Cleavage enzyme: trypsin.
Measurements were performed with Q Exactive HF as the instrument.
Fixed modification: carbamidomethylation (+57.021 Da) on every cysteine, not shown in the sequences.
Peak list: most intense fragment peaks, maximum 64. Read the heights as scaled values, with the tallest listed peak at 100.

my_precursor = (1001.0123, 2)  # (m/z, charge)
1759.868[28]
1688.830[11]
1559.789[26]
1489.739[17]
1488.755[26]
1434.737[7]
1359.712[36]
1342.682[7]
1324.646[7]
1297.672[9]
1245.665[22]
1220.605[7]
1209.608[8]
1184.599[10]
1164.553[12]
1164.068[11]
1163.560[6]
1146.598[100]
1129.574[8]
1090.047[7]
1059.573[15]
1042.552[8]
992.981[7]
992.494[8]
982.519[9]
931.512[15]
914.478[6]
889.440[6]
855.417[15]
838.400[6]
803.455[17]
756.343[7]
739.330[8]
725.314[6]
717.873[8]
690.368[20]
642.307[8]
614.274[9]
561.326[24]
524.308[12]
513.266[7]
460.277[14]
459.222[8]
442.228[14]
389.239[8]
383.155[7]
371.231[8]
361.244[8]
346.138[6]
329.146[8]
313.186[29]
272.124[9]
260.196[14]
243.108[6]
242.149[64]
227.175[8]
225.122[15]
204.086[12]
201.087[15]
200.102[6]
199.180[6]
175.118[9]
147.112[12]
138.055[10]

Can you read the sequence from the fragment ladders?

The precursor appears at m/z 1001.0123 with charge 2+; its neutral mass is 2000.010 Da.

Reading the y ions from the C-terminus, with water plus a proton (19.018) as the start:
y1 147.112: +128.094 = K
y2 260.196: +113.084 = L/I
y3 389.239: +129.043 = E
y4 460.277: +71.038 = A
y5 561.326: +101.049 = T
y6 690.368: +129.042 = E
y7 803.455: +113.087 = L/I
y8 931.512: +128.057 = Q
y9 1059.573: +128.061 = Q
y10 1146.598: +87.025 = S
y11 1245.665: +99.067 = V
y12 1359.712: +114.047 = N
y13 1488.755: +129.043 = E
y14 1559.789: +71.034 = A
y15 1688.830: +129.041 = E
y16 1759.868: +71.038 = A
Between the last y ion and the whole peptide (MH+): 241.15 = a gap consistent with L/I + Q

b series, read from the N-terminus, beginning at a proton (1.007):
b2 242.149: +241.142 = a gap consistent with L/I + Q
b3 313.186: +71.037 = A
b4 442.228: +129.042 = E
b5 513.266: +71.038 = A
b6 642.307: +129.041 = E
b7 756.343: +114.036 = N
b8 855.417: +99.074 = V

Combined: [gap 241.142]AEAENVSQQLETAELK. These steps give only the mass of each gap. I and L are not distinguished.

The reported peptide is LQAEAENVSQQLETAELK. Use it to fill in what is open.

Gap 241.142 -> LQ (241.143)
The whole peptide comes to 2000.006 Da, against 2000.010 measured.

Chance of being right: 0.99
Ion assignments: 147.112 is y1 | 200.102 is internal-QA | 201.087 is internal-AE | 225.122 is b2-NH3 | 242.149 is b2 | 260.196 is y2 | 272.124 is internal-AEA | 313.186 is b3 | 329.146 is internal-QAE | 371.231 is y3-H2O | 389.239 is y3 | 442.228 is b4 | 460.277 is y4 | 513.266 is b5 | 561.326 is y5 | 642.307 is b6 | 690.368 is y6 | 739.330 is b7-NH3 | 756.343 is b7 | 803.455 is y7 | 838.400 is b8-NH3 | 855.417 is b8 | 914.478 is y8-NH3 | 931.512 is y8 | 992.494 is p-NH3^2 | 1042.552 is y9-NH3 | 1059.573 is y9 | 1129.574 is y10-NH3 | 1146.598 is y10 | 1245.665 is y11 | 1342.682 is y12-NH3 | 1359.712 is y12 | 1488.755 is y13 | 1559.789 is y14 | 1688.830 is y15 | 1759.868 is y16